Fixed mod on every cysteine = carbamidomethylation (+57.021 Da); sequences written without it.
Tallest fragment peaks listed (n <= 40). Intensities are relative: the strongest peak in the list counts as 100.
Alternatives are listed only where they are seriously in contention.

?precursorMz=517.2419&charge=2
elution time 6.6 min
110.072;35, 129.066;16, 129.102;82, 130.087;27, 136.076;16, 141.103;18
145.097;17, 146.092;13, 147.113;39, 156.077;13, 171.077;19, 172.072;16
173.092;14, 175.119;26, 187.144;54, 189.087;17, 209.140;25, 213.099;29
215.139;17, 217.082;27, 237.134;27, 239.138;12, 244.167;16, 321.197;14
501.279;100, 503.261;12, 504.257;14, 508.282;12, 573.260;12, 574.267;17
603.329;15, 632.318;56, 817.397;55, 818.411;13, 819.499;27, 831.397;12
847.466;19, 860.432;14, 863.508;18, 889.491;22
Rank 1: TDGQMPQTR
Confidence: 0.98
Alternatives: none
Modifications: none | Bond coverage: 4 of 8 | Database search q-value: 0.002 | From protein: Elongation factor Tu, mitochondrial (TUF1, P02992) | Residues: 145-153 | Order taken from the database: T1-D2, G3-Q4, P6-T8
Peak annotations:
ion	m/z
y1	175.119
y4	501.279
y5	632.318
y7	817.397
b2	217.082
a2	189.087

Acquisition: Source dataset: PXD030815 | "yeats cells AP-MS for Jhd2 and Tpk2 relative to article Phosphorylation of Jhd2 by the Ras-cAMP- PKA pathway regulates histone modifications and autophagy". Source species: Saccharomyces cerevisiae. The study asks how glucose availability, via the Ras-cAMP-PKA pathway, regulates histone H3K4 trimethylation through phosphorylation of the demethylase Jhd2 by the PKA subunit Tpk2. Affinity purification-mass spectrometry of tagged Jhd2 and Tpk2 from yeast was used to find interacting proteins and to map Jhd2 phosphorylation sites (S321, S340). Sample details: material: affinity-purified protein complexes from cell lysate; medium: YPD rich medium; time: grown to OD600 1.0; extract: anti-FLAG or IgG bead affinity purification, on-bead trypsin digest. The digestion used trypsin. Instrument = Q Exactive HF; fragmentation = HCD.